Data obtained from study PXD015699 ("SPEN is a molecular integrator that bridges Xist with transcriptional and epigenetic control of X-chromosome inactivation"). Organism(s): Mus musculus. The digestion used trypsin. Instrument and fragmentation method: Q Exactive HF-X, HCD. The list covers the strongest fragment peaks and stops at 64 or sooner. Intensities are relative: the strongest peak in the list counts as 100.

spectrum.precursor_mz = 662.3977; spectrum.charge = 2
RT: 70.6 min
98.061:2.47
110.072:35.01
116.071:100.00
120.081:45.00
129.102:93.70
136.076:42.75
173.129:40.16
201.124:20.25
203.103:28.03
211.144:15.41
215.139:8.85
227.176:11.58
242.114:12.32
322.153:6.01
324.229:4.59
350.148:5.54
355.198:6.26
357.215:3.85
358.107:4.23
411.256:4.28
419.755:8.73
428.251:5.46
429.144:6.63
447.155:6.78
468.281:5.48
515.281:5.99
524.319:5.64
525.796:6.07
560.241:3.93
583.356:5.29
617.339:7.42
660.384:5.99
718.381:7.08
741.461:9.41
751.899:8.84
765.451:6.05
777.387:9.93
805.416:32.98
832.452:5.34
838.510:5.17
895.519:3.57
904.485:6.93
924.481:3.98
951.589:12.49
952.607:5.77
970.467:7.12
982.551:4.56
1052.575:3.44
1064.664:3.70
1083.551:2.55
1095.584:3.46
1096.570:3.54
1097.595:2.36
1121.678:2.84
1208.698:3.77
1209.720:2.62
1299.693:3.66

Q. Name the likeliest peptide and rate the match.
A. IIKDLASPLLGSP
Certainty: 99%

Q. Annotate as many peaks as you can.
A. y1-H2O+ 98.061, y1+ 116.071, y2+ 203.103, b2+ 227.176, y3-H2O+ 242.114, internal-PLL 324.229, y4-H2O+ 355.198, internal-IKD 357.215, b8++ 419.755, internal-KDLA 428.251, y5-H2O+ 468.281, b10-NH3++ 524.319, y6+ 583.356, b7+ 741.461, b8+ 838.510, b9+ 951.589, b10+ 1064.664, b11+ 1121.678